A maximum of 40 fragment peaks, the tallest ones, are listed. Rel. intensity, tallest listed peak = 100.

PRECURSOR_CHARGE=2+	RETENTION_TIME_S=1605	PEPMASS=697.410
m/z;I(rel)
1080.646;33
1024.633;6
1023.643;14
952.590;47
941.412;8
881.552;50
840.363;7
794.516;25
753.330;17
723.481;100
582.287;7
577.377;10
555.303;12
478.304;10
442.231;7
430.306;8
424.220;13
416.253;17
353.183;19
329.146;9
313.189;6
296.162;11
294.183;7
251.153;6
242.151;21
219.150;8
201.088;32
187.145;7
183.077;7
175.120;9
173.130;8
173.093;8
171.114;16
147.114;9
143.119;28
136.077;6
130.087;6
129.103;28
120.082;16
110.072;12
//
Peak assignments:
129.103 → y1-H2O
130.087 → y1-NH3
143.119 → int. LG-CO
147.114 → y1
171.114 → int. LG
173.093 → a2
183.077 → b2-H2O
201.088 → b2
294.183 → int. PPV
296.162 → b3-H2O
313.189 → int. ALGA
353.183 → b4-H2O
424.220 → b5-H2O
430.306 → y4
442.231 → b5
478.304 → int. PPVAL
577.377 → int. PPVALV
582.287 → b7-H2O
723.481 → y7
794.516 → y8
881.552 → y9
952.590 → y10
1080.646 → y12
Leading candidate: EALGAASAPPVALVK - 0.99
Mods: none | Formula: C63H108N16O19 | Monoisotopic mass: 1392.7977 Da | Bonds covered: 8 of 14 | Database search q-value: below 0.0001 | Residues the ladder does not order: E1-A2, G4-A5, P9-V11, A12-V14
Probably co-isolated: AGLVGANMADIVHPDDQAATSPDDNHR (4+, m/z 697.58): y1 175.120, b3 242.151, y6 753.330, y7 840.363, y8 941.412

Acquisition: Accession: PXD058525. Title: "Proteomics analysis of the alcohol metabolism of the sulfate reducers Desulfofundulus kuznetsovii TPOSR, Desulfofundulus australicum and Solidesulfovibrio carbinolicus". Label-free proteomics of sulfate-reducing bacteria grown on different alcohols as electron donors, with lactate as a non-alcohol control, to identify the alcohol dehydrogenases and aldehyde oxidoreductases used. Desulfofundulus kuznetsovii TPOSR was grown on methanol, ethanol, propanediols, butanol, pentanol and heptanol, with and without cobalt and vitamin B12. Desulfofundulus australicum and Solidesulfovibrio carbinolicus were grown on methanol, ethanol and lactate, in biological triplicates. Sample conditions: material: cells; genotype: wild type; treatment: electron donor: methanol; dose: 20 mM; medium: sulfate basal medium with cobalt and vitamin B12; time: mid-exponential phase. Peptides were generated by digestion with trypsin. The instrument was Orbitrap Exploris 480, and the fragmentation method was HCD.